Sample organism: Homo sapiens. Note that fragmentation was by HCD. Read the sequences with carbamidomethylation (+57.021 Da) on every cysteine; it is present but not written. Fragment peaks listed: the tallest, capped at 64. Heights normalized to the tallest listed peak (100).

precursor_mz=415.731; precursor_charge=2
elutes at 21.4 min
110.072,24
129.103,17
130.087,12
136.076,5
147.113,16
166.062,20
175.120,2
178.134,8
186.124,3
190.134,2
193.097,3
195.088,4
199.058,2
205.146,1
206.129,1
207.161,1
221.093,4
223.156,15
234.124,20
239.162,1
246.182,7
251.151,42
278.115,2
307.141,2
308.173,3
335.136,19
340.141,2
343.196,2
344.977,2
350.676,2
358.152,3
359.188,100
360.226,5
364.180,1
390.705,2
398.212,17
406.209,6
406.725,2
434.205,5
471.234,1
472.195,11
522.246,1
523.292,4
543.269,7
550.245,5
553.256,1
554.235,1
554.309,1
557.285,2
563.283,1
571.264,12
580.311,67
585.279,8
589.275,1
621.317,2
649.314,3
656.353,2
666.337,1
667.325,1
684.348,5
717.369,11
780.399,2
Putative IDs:
1. LHGYNVK, 0.99
Calculated monoisotopic mass: 829.4446 Da
Share of listed intensity explained: 76%
Observed mass: 829.447 Da
Stretches of unproven order: none
Ion assignments:
imm H 110.07
y1-H2O 129.10
y1-NH3 130.09
imm Y 136.08
y1 147.11
internal GY-CO 193.10
internal HG 195.09
internal GY 221.09
a2 223.16
y2 246.18
b2 251.15
internal YN 278.12
b3 308.17
internal GYN 335.14
y3-NH3 343.20
y6-NH3++ 350.68
internal HGY 358.15
y6++ 359.19
y3 360.23
precursor-H2O++ 406.73
internal GYNV 434.21
b4 471.23
internal HGYN 472.20
y4 523.29
a5 557.29
y5-NH3 563.28
y5 580.31
b5 585.28
a6 656.35
b6-H2O 666.34
b6-NH3 667.33
b6 684.35
y6 717.37